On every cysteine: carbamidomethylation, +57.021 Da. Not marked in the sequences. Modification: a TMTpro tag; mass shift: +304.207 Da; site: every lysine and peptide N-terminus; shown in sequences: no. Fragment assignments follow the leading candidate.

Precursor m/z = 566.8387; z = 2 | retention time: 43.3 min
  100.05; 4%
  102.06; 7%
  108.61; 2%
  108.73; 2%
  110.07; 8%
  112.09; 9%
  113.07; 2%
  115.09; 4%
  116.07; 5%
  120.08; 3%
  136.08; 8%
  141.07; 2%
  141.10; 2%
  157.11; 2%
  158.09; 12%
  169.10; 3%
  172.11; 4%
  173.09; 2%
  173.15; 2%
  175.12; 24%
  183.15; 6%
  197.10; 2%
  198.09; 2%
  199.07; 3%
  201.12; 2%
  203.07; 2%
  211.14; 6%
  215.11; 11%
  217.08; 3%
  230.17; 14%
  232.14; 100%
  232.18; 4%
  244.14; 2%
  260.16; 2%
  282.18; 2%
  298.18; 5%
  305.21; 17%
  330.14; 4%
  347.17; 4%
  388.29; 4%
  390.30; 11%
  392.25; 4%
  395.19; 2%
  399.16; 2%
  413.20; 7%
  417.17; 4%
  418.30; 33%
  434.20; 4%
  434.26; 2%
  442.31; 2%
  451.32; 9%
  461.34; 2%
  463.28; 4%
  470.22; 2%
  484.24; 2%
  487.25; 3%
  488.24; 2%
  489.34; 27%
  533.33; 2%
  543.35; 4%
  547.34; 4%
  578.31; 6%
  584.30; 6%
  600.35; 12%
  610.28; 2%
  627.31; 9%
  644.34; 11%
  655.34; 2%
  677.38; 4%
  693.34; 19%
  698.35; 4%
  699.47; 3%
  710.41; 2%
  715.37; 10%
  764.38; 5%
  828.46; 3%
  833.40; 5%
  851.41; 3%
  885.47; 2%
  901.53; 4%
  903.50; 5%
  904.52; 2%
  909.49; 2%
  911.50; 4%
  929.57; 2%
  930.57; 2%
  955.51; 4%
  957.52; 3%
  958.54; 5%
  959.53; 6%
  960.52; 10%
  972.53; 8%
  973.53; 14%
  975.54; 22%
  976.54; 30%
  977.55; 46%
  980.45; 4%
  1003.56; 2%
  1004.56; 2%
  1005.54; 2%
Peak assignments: y1 = 175.12; y2 = 232.14; y3 = 347.17; y4 = 434.20; y6 = 644.34; y7 = 715.37; b1 = 418.30; b2 = 489.34; b4 = 699.47; b6 = 901.53; y1-H2O = 157.11; y1-NH3 = 158.09; y2-NH3 = 215.11; y3-NH3 = 330.14; y4-NH3 = 417.17; y6-NH3 = 627.31; y7-NH3 = 698.35; a1 = 390.30; a2 = 461.34; int(APL) = 282.18; int(PLS) = 298.18; int(PLSD) = 413.20; int(PLSDG) = 470.22; R-NH3 immonium = 112.09; intact tag = 305.21
Proposed sequence: LAPLSDGR, firm, 99%
Mods: only the fixed ones
Formula: C43[13C]7H86N12[15N]2O15
Calculated monoisotopic mass: 1131.6573 Da
Backbone bonds with an ion: 6 of 7

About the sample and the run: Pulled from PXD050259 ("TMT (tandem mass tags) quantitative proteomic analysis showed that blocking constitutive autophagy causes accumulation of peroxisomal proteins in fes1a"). Sample: Arabidopsis thaliana. Sample details: material: seedlings; medium: MS solid medium. Proteins were digested with trypsin. Spectra were recorded on Q Exactive HF using HCD fragmentation.